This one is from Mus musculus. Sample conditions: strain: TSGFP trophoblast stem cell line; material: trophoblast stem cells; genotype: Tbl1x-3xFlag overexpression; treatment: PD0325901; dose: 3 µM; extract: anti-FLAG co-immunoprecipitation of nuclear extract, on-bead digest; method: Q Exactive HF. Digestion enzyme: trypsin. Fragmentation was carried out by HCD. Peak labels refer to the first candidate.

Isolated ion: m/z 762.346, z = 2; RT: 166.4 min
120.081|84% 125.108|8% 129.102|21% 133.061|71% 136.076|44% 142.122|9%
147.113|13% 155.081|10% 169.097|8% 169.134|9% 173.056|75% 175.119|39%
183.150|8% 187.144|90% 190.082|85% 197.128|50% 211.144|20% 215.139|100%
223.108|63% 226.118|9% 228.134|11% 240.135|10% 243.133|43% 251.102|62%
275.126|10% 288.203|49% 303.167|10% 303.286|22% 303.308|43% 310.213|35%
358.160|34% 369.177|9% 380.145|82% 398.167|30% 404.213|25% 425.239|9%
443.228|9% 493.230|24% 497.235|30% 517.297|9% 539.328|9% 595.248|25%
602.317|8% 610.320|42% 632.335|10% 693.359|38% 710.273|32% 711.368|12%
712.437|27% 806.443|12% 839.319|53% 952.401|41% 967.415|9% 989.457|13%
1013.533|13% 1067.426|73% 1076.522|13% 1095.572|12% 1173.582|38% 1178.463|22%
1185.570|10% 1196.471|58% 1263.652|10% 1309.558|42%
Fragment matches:
175.119  y1 +R
595.248  y4 +SW[Dioxidation]D
710.273  y5 +D
839.319  y6 +E
952.401  y7 +L
1067.426  y8 +D
1196.471  y9 +E
1309.558  y10 +L
215.139  b2 +LT
1178.463  y9-H2O
197.128  b2-H2O
310.213  b3-H2O
187.144  a2
358.160  int(LED)
Possible peptides: {"LTLEDLEDSW[Dioxidation]DR": "very likely"}
Chemical formula: C64H98N16O27
Explained intensity: 35%
Backbone bonds with an ion: 8 of 11
Neutral mass: 1522.677 Da